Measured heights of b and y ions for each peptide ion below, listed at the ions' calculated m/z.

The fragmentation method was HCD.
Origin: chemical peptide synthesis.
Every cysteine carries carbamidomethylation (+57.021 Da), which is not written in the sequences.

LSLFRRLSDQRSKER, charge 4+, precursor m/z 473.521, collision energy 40
175.1190	550	y1
201.1234	82	b2
260.1479	12	y4++
296.1922	20	b7+++
304.1616	41	y2
314.2074	5	b3
387.2427	45	b6++
402.2278	999	y6++
432.2565	43	y3
458.2651	20	b11+++
459.7412	9	y7++
487.3007	24	b8++
503.2572	14	y8++
519.2885	120	y4
529.9741	20	b13+++
544.8142	438	b9++
559.7993	27	y9++
564.3202	25	y13+++
572.9883	23	b14+++
593.3309	35	y14+++
608.8435	11	b10++
730.4100	29	b12++

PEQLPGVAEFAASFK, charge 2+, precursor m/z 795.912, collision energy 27
147.1128	33	y1
227.1026	125	b2
294.1812	18	y2
355.1612	651	b3
452.2504	24	y4
468.2453	486	b4
523.2875	21	y5
562.2928	87	y11++
565.2980	23	b5
618.8348	17	y12++
670.3559	21	y6
682.8641	20	y13++
721.3879	53	b7
747.3854	17	y14++
799.3985	35	y7
870.4356	98	y8
969.5040	23	y9
1026.5255	56	y10
1123.5782	999	y11
1236.6624	112	y12
1364.7208	59	y13

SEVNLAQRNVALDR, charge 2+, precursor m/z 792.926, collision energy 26
175.1190	998	y1
217.0819	73	b2
290.1459	23	y2
316.1503	31	b3
403.2299	28	y3
430.1932	37	b4
474.2671	33	y4
543.2773	28	b5
578.3333	29	y10++
684.8890	999	y12++
687.3784	71	y6
898.4741	38	b8
1012.5170	33	b9
1111.5854	80	b10
1182.6226	39	b11
1295.7067	29	b12
1410.7335	666	b13

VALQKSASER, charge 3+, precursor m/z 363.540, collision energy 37
171.1128	127	b2
175.1190	487	y1
304.1616	44	y2
339.1825	46	y6++
391.1936	148	y3
462.2307	285	y4
549.2627	999	y5
677.3577	541	y6
805.4163	123	y7

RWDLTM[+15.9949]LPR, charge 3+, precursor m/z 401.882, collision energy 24
136.5895	27	y2++
175.1190	164	y1
193.1315	32	y3++
266.6492	64	y4++
272.1717	667	y2
317.1731	139	y5++
336.6768	80	b5++
343.1877	33	b2
385.2558	749	y3
410.1945	32	b6++
458.2146	999	b3
515.2629	12	b8++
532.2912	919	y4
571.2987	939	b4
633.3389	193	y5
672.3464	186	b5
819.3818	171	b6

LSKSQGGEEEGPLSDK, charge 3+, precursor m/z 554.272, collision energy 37
147.1128	242	y1
201.1234	133	b2
262.1397	296	y2
280.1579	210	y5++
308.6687	61	y6++
329.2183	25	b3
329.6796	9	b7++
349.1718	993	y3
394.2009	20	b8++
416.2504	42	b4
458.7222	20	b9++
462.2558	228	y4
544.3090	54	b5
559.3086	484	y5
600.2806	9	b12++
601.3304	30	b6
616.3301	999	y6
658.3519	50	b7
730.8468	75	y14++
745.3727	386	y7
774.3629	119	y15++
787.3945	119	b8
874.4153	222	y8
916.4371	59	b9
1003.4578	32	y9
1045.4796	9	b10
1060.4794	46	y10
1102.5011	14	b11
1117.5007	109	y11
1199.5538	5	b12
1245.5593	17	y12
1332.5914	84	y13

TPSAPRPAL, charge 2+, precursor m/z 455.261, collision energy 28
132.1019	15	y1
199.1077	228	b2
203.1390	2	y2
277.1765	79	y5++
286.1397	48	b3
300.1918	25	y3
305.6690	3	b6++
312.6950	8	y6++
356.2110	3	y7++
357.1768	55	b4
389.7140	29	b8++
404.7374	999	y8++
456.2929	16	y4
553.3456	625	y5
610.3307	12	b6
624.3828	229	y6
711.4148	846	y7
778.4206	12	b8
808.4676	98	y8

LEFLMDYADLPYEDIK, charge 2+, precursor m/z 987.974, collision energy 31
147.1128	78	y1
243.1339	959	b2
260.1969	64	y2
375.2238	129	y3
390.2024	708	b3
503.2864	82	b4
504.2664	54	y4
764.3825	999	y6
877.4666	390	y7
992.4935	299	y8
1063.5306	421	y9
1226.5940	253	y10
1341.6208	279	y11
1472.6614	206	y12

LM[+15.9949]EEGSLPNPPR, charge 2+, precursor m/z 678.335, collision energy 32
175.1190	58	y1
261.1267	420	b2
272.1717	60	y2
347.2057	5	y6++
369.2245	470	y3
390.1693	188	b3
483.2674	55	y4
519.2119	57	b4
576.2334	13	b5
580.3202	999	y5
621.7928	26	y11++
663.2654	37	b6
693.4042	194	y6
776.3495	22	b7
780.4363	163	y7
837.4577	651	y8
966.5003	388	y9
987.4452	6	b9
1095.5430	917	y10
1242.5784	13	y11